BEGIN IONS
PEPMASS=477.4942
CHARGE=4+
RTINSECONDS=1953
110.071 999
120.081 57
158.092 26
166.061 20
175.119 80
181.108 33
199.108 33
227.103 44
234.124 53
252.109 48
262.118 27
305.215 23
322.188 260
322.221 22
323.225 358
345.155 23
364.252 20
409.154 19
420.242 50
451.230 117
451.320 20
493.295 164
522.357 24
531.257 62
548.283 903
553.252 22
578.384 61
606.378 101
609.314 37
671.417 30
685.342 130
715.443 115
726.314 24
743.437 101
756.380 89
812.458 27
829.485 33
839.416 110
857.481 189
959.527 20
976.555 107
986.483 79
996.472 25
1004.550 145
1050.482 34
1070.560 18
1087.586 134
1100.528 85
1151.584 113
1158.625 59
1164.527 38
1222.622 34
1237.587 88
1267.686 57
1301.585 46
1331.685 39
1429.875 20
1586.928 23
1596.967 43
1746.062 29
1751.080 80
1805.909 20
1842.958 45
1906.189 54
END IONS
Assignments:
- 175.119: y1
- 322.188: y2
- 451.230: y3
- 548.283: y4
- 685.342: y5
- 756.380: y6
- 1050.482: y8
- 1164.527: y9
- 1301.585: y10
- 493.295: b2
- 606.378: b3
- 743.437: b4
- 857.481: b5
- 1004.550: b6
- 1151.584: b7
- 1222.622: b8
- 158.092: y1-NH3
- 531.257: y4-NH3
- 839.416: y7-CH4SO
- 986.483: y8-CH4SO
- 1100.528: y9-CH4SO
- 1237.587: y10-CH4SO
- 420.242: b5-H2O++
- 1087.586: b7-CH4SO
- 1158.625: b8-CH4SO
- 578.384: a3
- 715.443: a4
- 829.485: a5
- 976.555: a6
- 199.108: int. PE-CO
- 227.103: int. PE
- 234.124: int. NF-CO
- 252.109: int. HN
- 262.118: int. NF
- 409.154: int. NFM(ox)
- 110.071: H immonium
- 120.081: F immonium
- 305.215: tag ion
Plausible peptides:
1. (tmtpro)-TSIHNFM(ox)AHPEFR (confident, 99%)
Modified residues: a TMTpro tag on the N-terminus and oxidation on M7; Elemental formula: C79[13C]7H128N22[15N]2O23S; Monoisotopic mass: 1905.9480 Da; Error: -0.2 ppm; Intensity explained: 81%; Protein: Plasma membrane calcium-transporting ATPase 2 (Atp2b2, P11506); Protein's organism: Rattus norvegicus; Order not fixed by the main ion series: T1-S2

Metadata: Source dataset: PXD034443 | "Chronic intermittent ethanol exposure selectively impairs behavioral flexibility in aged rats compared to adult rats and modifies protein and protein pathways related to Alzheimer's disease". The sample originates from Rattus norvegicus. Digestion was done with trypsin. Analysis was carried out on Q Exactive HF.